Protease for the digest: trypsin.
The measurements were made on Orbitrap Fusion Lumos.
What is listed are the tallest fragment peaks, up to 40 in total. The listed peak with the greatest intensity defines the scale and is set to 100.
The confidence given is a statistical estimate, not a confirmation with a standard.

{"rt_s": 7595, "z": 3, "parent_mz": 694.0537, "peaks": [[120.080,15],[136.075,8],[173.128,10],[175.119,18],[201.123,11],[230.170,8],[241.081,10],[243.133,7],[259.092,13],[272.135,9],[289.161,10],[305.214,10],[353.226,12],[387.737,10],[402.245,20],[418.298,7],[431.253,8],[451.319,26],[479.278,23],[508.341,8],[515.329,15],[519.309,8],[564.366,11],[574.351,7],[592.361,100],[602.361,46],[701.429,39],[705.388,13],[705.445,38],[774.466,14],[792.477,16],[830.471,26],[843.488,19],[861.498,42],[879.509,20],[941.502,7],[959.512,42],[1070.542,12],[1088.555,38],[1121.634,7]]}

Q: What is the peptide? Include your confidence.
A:
1) [+304.2071]-SSLISSLEEEVSILNR (0.99)

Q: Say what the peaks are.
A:
173.13,int SL-CO
175.12,y1
201.12,int SL
241.08,int EE-H2O
243.13,int LE
259.09,int EE
272.14,y2-NH3
289.16,y2
305.21,tag ion
402.25,y3
479.28,b2
515.33,y4
564.37,a3
574.35,b3-H2O
592.36,b3
602.36,y5
701.43,y6
705.45,b4
774.47,b5-H2O
792.48,b5
830.47,y7
861.50,b6-H2O
879.51,b6
941.50,y8-H2O
959.51,y8
1070.54,y9-H2O
1088.56,y9
1121.63,b8